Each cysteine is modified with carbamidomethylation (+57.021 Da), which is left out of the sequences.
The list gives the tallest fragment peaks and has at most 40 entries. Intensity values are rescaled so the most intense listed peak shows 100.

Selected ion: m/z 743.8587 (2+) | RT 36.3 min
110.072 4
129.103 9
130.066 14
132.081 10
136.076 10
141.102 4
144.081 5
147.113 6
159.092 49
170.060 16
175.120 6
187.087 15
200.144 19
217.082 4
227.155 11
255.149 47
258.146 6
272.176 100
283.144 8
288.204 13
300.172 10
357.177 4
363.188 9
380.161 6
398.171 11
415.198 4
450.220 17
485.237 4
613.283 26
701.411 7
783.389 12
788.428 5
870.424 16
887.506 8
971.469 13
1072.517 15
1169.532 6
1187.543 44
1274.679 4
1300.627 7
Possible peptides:
* WIDTTSGIYSSEK [99%]
Mass error: +2.8 ppm | Matched intensity: 62% | Cleavages seen: 10 of 12 | Observed mass: 1485.703 Da
Peak annotations:
m/z 147.113: y1+
m/z 363.188: y3+
m/z 450.220: y4+
m/z 613.283: y5+
m/z 783.389: y7+
m/z 870.424: y8+
m/z 971.469: y9+
m/z 1072.517: y10+
m/z 1187.543: y11+
m/z 1300.627: y12+
m/z 300.172: b2+
m/z 415.198: b3+
m/z 129.103: y1-H2O+
m/z 258.146: y2-H2O+
m/z 1169.532: y11-H2O+
m/z 272.176: a2+
m/z 217.082: internal DT
m/z 136.076: immonium Y
m/z 159.092: immonium W

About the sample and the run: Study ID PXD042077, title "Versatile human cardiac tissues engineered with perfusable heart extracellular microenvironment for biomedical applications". The sample analysed here came from Sus scrofa domesticus. The sample: material: decellularized heart extracellular matrix hydrogel. The proteins were cleaved with trypsin. Fragment spectra were generated by HCD and measured on Q Exactive HF.